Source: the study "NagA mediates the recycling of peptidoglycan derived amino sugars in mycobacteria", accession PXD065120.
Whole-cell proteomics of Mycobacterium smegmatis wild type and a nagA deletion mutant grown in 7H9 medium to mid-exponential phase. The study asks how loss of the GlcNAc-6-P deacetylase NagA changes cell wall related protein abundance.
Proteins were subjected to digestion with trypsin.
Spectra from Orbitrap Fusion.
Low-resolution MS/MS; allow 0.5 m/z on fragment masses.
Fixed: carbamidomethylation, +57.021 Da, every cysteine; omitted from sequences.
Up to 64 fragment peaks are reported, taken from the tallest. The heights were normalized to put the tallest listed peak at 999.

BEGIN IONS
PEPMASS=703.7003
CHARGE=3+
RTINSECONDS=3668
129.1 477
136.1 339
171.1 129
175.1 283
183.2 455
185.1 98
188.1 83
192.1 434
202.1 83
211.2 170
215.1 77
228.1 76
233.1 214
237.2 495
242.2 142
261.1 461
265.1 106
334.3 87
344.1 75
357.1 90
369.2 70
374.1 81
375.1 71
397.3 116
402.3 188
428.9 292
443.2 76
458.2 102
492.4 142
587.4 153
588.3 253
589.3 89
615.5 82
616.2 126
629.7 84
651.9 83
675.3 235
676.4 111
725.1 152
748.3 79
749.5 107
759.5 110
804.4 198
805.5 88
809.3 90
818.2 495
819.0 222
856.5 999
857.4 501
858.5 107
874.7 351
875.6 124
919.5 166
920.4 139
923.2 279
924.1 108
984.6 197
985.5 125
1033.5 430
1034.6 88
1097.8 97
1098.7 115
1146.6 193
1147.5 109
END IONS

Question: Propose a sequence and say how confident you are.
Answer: YTPLGESTYLKPGDEAIVR (prob. 0.99)

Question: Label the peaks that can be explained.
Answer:
* 136.1 = Y immonium
* 175.1 = y1
* 237.2 = a2
* 265.1 = b2
* 334.3 = a3
* 344.1 = b3-H2O
* 369.2 = y3-H2O
* 428.9 = y8++
* 458.2 = y4
* 587.4 = y5
* 725.1 = y13++
* 748.3 = b7
* 759.5 = y7
* 818.2 = y15++
* 856.5 = y8
* 857.4 = y8 isotope
* 874.7 = y16++
* 923.2 = y17++
* 984.6 = y9
* 985.5 = y9 isotope
* 1097.8 = y10